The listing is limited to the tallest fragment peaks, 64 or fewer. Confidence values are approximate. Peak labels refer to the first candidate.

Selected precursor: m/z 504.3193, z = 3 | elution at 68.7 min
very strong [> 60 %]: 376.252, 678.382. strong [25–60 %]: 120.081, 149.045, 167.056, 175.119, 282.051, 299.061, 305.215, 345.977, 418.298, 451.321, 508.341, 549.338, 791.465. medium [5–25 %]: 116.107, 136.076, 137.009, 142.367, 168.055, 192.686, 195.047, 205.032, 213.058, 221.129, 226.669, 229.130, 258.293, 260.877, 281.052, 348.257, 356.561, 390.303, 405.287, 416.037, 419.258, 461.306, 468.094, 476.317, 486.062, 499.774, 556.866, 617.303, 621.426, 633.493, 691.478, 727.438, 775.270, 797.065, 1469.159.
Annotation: 305.215 -> cleaved tag; 390.303 -> a1; 418.298 -> b1; 451.321 -> y1; 508.341 -> y2; 549.338 -> b2; 621.426 -> y3; 678.382 -> b3; 791.465 -> b4
Best candidate: [TMTpro]-IMELVLGK[TMTpro]
Estimated confidence: high, 99%
Next best: -
Formula: C57[13C]14H125N11[15N]4O17S
Theoretical neutral mass: 1509.9450 Da
Matched intensity: 29%
From protein: PR domain zinc finger protein 15 (PRDM15, P57071)
Position in protein: 314-321
Protein's organism: Homo sapiens
Order not fixed by the main ion series: none

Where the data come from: The analysed material came from Homo sapiens. Sample details: strain: LNCaP; material: nuclear lysate. The proteins underwent trypsin digestion. These are HCD spectra acquired on Orbitrap Exploris 480.